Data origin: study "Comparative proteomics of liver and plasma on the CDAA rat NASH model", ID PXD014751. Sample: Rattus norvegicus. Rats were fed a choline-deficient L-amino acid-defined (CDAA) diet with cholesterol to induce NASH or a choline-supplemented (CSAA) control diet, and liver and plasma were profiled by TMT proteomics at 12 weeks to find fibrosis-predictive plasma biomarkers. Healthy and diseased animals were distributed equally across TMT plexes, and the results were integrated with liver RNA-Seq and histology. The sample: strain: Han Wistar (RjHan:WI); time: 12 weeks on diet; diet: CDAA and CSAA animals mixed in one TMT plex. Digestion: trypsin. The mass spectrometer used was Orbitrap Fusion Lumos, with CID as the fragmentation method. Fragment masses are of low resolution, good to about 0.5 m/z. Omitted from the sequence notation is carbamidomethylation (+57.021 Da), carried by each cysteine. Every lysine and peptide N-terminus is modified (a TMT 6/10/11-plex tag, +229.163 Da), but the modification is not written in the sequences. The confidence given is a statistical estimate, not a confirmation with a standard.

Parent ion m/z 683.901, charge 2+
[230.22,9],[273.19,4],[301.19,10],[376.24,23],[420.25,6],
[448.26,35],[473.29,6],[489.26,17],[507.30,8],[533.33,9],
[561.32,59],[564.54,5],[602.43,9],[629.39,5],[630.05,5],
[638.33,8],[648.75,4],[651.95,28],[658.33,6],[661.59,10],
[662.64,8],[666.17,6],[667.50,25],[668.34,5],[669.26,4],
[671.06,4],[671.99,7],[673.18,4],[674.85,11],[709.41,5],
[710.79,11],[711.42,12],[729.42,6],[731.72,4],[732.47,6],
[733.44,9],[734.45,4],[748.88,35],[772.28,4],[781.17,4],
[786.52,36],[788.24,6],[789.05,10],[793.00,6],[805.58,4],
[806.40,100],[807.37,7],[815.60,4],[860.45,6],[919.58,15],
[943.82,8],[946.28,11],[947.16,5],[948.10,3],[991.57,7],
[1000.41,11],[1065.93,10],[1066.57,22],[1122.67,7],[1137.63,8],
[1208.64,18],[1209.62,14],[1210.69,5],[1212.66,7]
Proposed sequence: AFLPAMMK
Confidence: 99%
PTMs: only the fixed ones | Formula: C58[13C]8H109N11[15N]2O13S2 | Calculated monoisotopic mass: 1365.7918 Da | Matched intensity: 49% | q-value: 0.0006 | Measured neutral mass: 1365.787 Da | Order not shown by the fragments: none
Peak labels: 376.24 is y1, 507.30 is y2, 638.33 is y3, 709.41 is y4, 806.40 is y5, 919.58 is y6, 1066.57 is y7, 301.19 is b1, 448.26 is b2, 561.32 is b3, 658.33 is b4, 729.42 is b5, 860.45 is b6, 991.57 is b7, 489.26 is y2-H2O, 711.42 is b5-H2O, 273.19 is a1, 420.25 is a2, 533.33 is a3, 674.85 is p-H2O++, 807.37 is y5 M+1